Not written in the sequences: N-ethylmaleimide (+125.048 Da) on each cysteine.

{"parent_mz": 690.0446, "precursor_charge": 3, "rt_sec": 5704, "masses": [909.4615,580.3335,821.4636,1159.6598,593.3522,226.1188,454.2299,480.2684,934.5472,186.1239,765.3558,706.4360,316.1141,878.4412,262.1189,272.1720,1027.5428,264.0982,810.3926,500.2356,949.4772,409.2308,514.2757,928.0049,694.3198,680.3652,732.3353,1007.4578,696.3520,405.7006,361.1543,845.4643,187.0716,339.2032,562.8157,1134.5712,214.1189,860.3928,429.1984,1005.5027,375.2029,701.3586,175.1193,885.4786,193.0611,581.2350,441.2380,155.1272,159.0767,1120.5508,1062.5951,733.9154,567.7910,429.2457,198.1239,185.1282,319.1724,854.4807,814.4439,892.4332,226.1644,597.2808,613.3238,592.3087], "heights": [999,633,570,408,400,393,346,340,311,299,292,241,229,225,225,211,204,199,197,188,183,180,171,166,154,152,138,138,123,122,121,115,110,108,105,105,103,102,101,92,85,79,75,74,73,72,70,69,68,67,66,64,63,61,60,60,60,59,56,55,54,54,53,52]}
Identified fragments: 175.1193 [y1], 272.1720 [y2], 409.2308 [y3], 480.2684 [y4], 593.3522 [y5], 706.4360 [y6], 821.4636 [y7], 934.5472 [y8], 1159.6598 [y10], 580.3335 [y10 2+], 733.9154 [y13 2+], 854.4807 [y15 2+], 928.0049 [y16 2+], 214.1189 [b2], 361.1543 [b3], 810.3926 [b7], 405.7006 [b7 2+], 909.4615 [b8], 1134.5712 [b10], 567.7910 [b10 2+], 845.4643 [b8-CH4SO], 892.4332 [b8-NH3], 186.1239 [a2], 185.1282 [int LA], 198.1239 [int PQ-CO], 226.1188 [int PQ], 339.2032 [int PQI], 454.2299 [int PQID]
First choice: NVM[Oxidation]IQHAVPQIDILAHPR (near certain)
Error: +3.5 ppm; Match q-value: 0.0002; From protein: RE07815p (Ugt317A1, Q9W228); Measured neutral mass: 2067.112 Da; Order not fixed by the main ion series: N1-V2, I4-Q5, H6-A7, P9-Q10
Probable co-eluting peptide: DAELAIALM[Oxidation]DGSR (2+, m/z 689.34): 187.0716 [b2], 316.1141 [b3], 319.1724 [y3], 429.1984 [b4], 500.2356 [b5], 581.2350 [y5], 613.3238 [b6], 694.3198 [y6], 765.3558 [y7], 878.4412 [y8], 949.4772 [y9]

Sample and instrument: The sample originates from Drosophila melanogaster. Sample details: strain: S2R+; material: cells; silac mix: Hakai knockdown (heavy) vs lacZ control knockdown (light), forward. For digestion, trypsin was used. Instrument used: Q Exactive Plus. Fragmentation used: HCD.